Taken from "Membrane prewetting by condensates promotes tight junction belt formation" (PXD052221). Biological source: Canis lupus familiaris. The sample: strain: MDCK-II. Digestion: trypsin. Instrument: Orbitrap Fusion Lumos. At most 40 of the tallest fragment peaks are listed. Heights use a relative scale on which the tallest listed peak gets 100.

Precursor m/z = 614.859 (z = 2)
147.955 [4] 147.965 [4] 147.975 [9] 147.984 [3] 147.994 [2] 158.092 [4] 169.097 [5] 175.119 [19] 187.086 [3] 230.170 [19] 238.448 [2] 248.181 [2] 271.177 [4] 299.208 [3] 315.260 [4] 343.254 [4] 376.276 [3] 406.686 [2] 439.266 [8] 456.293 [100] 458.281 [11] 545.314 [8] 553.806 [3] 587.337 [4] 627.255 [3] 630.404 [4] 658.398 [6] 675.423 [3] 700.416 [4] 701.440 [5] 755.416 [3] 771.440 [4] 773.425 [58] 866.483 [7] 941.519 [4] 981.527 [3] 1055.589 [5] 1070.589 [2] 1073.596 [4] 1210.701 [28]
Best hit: (tmt)-LDSIDPALR (confident, 99%)
Modifications: a TMT 6/10/11-plex tag on the N-terminus | Calculated mass: 1227.7026 Da | Intensity explained: 71% | Neutral mass: 1227.703 Da | Stretches of unproven order: P6-A7
Labelled peaks:
- 456.29: y4
- 773.43: b5
- 175.12: y1
- 230.17: tag ion
- 458.28: b2
- 545.31: b3
- 439.27: y4-17
- 658.40: b4
- 169.10: internal PA
- 343.25: b1
- 771.44: y7
- 630.40: a4
- 315.26: a1
- 271.18: y2-17
- 941.52: b7
- 158.09: y1-17
- 755.42: b5-18